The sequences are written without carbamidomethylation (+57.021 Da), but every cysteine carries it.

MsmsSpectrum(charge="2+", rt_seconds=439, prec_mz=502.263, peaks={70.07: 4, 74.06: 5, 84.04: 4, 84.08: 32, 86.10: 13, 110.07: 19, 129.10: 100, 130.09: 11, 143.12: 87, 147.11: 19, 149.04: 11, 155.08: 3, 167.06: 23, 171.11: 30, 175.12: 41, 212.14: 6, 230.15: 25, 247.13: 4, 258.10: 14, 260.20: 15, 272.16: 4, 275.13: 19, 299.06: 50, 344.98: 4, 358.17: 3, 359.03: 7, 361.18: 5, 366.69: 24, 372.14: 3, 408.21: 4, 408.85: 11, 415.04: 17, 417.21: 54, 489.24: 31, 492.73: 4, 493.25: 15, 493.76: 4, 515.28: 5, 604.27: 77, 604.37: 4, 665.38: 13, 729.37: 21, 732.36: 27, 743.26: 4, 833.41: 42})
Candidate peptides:
1. GITKDQADR | high
Molecular formula: C40H70N14O16; Bonds covered: 6 of 8; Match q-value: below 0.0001; Protein match: Succinate--CoA ligase [ADP-forming] subunit beta, mitochondrial (A0A7M7J8D2); Residues: 662-670; Species: Nasonia vitripennis; Order taken from the database: G1-I2, A7-D8
Ion assignments: 143.12 a2 | 604.27 y5 | 417.21 y7²⁺ | 833.41 y7 | 175.12 y1 | 84.08 imm. K-NH3 | 489.24 y4 | 171.11 b2 | 732.36 y6 | 230.15 int(TK) | 366.69 y6²⁺ | 493.25 precursor-H2O²⁺ | 86.10 imm. L/I | 212.14 int(TK-H2O) | 361.18 y3 | 515.28 b5 | 74.06 imm. T | 408.21 y7-H2O²⁺ | 272.16 b3 | 84.04 imm. Q-NH3 | 358.17 y6-NH3²⁺

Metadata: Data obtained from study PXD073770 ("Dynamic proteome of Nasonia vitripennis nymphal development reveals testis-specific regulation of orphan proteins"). Species sampled: Nasonia vitripennis. Protein digestion was performed with trypsin. Measured on Q Exactive HF.